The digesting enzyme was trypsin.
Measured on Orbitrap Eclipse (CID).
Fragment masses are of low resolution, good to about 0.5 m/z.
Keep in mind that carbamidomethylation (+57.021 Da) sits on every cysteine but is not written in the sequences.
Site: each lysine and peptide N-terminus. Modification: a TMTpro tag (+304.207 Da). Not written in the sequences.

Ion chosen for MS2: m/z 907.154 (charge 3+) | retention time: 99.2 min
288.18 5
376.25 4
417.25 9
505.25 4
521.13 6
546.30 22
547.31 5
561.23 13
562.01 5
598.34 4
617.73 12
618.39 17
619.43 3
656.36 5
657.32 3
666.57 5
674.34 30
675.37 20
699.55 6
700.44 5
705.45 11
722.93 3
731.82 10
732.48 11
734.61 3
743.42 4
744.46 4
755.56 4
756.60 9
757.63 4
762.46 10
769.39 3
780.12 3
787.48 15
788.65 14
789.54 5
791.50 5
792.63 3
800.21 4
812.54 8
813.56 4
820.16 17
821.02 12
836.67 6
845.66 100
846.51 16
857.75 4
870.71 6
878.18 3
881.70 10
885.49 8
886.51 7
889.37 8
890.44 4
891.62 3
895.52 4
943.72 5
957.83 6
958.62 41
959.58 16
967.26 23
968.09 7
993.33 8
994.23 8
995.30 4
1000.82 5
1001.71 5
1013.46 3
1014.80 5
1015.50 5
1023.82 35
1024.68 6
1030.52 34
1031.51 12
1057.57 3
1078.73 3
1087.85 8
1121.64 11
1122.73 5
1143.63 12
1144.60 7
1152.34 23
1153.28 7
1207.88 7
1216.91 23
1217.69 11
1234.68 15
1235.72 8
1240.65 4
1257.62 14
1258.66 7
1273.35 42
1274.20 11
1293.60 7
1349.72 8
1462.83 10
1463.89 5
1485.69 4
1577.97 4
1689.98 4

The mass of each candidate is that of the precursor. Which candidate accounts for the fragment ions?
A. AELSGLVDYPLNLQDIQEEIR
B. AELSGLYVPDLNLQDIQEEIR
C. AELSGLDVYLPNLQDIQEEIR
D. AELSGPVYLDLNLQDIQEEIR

Answer: D (AELSGPVYLDLNLQDIQEEIR). Series b and y, matched ions: 17 for A, 20 for B, 16 for C and 23 for D.

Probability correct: 99%
Assigned peaks: y2 (288.18), b1 (376.25), y3 (417.25), b2 (505.25), y4 (546.30), y4 isotope (547.31), b3 (618.39), b3 isotope (619.43), y5-H2O (656.36), y5 (674.34), b4 (705.45), b11-H2O²⁺ (722.93), b11²⁺ (731.82), y12²⁺ (743.42), b5 (762.46), y6-H2O (769.39), y6 (787.48), b13²⁺ (845.66), y14²⁺ (881.70), y7-NH3 (885.49), b7 (958.62), b7 isotope (959.58), b15²⁺ (967.26), y8-NH3 (1013.46), b16²⁺ (1023.82), y8 (1030.52), y8 isotope (1031.51), b17²⁺ (1087.85), b8 (1121.64), b8 isotope (1122.73), y9 (1143.63), y9 isotope (1144.60), b18²⁺ (1152.34), b19²⁺ (1216.91), b9 (1234.68), b9 isotope (1235.72), y10-NH3 (1240.65), y10 (1257.62), y10 isotope (1258.66), b20²⁺ (1273.35), b10 (1349.72), b11 (1462.83), b11 isotope (1463.89), y12 (1485.69), b13 (1689.98)